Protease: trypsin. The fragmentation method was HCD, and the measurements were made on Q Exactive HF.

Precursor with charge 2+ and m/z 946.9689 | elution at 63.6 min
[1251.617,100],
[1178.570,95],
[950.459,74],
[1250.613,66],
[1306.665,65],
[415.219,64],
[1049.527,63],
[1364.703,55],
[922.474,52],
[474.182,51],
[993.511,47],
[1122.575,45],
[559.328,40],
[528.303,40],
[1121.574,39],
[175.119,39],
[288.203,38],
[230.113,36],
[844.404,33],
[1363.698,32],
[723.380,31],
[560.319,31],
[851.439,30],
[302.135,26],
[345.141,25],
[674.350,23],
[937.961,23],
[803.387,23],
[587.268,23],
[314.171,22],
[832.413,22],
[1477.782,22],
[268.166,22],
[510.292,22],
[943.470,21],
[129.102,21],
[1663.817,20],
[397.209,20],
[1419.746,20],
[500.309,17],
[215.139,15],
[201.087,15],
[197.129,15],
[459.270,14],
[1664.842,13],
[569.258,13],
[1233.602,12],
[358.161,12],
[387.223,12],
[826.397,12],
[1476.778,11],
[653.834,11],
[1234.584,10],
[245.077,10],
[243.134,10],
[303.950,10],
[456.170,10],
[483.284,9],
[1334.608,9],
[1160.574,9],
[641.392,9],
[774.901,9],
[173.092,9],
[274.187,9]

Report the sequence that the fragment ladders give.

Precursor m/z 946.9689, charge 2+, neutral mass 1891.923 Da.

y series, C-terminal residue first, counted from water plus a proton (19.018):
y1 175.119: +156.101 = R
y2 288.203: +113.084 = L/I
y? 674.350: +386.147 = a gap (residues unknown)
y? 803.387: +129.037 = E
y? 950.459: +147.072 = F
y? 1049.527: +99.068 = V
y? 1178.570: +129.043 = E
y? 1306.665: +128.095 = K
y? 1419.746: +113.081 = L/I
y? 1663.817: +244.071 = a gap that could be D + E, or M(+15.99) + P
End of the y ladder to MH+: 229.11 = a gap that could be Q + T

b series, read from the N-terminus, starting from a proton (1.007):
b2 230.113: +229.106 = a gap that could be Q + T
b3 345.141: +115.028 = D
b4 474.182: +129.041 = E
b5 587.268: +113.086 = L/I
b7 844.404: +257.136 = a gap that could be A + W, or E + K, or R + T
b8 943.470: +99.066 = V
b? 1334.608: +391.138 = a gap (residues unknown)

Across the two ladders, b 1334.608 to the complement of y 674.350: 115.02 = D
Across the two ladders, b 1334.608 to the complement of y 288.203: 271.13 = a gap that could be D + R

Together the steps give [229.106 Da]DELKEVFED[271.13 Da]LR, with each open stretch written as its mass. Mass does not tell L from I, so L stands for either.

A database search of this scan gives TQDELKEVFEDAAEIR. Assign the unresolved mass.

229.106 Da is TQ, whose residues add up to 229.106.
271.13 Da is AAE, whose residues add up to 271.117.
The peptide's calculated mass is 1891.916 Da.

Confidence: very high, 99%
Assignments: 1178.57: y10, 950.46: y8, 1306.67: y11, 1049.53: y9, 474.18: b4, 175.12: y1, 288.20: y2, 230.11: b2, 844.40: b7, 345.14: b3, 674.35: y6, 937.96: prec-H2O²⁺, 803.39: y7, 587.27: b5, 314.17: int AEI, 832.41: y14²⁺, 943.47: b8, 1663.82: y14, 1419.75: y12, 215.14: int EL-CO, 201.09: int AE, 569.26: b5-H2O, 358.16: int DEL, 826.40: b7-H2O, 653.83: y11²⁺, 245.08: int DE, 243.13: int EL, 456.17: b4-H2O, 1334.61: b11, 774.90: y13²⁺, 173.09: int AE-CO